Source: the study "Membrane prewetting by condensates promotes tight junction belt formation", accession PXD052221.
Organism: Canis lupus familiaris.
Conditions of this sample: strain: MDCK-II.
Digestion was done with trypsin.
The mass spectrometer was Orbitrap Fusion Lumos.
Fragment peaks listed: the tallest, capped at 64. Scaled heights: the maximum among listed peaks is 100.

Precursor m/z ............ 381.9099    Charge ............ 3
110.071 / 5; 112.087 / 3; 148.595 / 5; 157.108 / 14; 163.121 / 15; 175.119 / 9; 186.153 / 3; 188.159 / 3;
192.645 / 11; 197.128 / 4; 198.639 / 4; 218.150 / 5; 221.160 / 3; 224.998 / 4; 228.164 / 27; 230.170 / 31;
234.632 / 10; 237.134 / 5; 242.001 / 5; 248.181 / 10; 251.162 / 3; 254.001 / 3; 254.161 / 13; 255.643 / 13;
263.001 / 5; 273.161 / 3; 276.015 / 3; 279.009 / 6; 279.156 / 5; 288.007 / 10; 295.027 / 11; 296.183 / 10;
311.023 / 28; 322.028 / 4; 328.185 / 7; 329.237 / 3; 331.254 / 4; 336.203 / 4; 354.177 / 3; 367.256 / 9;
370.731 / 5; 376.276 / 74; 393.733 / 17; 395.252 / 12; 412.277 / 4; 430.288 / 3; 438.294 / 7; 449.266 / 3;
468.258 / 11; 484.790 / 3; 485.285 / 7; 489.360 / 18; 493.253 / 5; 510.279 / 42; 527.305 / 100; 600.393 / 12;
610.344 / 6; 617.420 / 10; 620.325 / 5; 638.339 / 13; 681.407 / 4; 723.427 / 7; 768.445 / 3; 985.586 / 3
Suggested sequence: RRVDQLK[+229.1629]
ID confidence: good
Other contenders: n/a
Formula: C46[13C]4H91N16[15N]O13
Mass error: -0.7 ppm
Share of listed intensity explained: 53%
Bonds covered: 5 of 6
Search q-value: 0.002
Neutral mass: 1142.708 Da
Residues the ladder does not order: none
Matched peaks:
ion	m/z
b4	527.305
y1	376.276
b4-NH3	510.279
tag ion	230.170
y2	489.360
b2²⁺	157.108
b5-NH3	638.339
b4-NH3²⁺	255.643
b3-NH3	395.252
y3-NH3	600.393
y3	617.420
b2-NH3	296.183
b5²⁺	328.185
b2-NH3²⁺	148.595
b3	412.277
imm. R-NH3	112.087
b6	768.445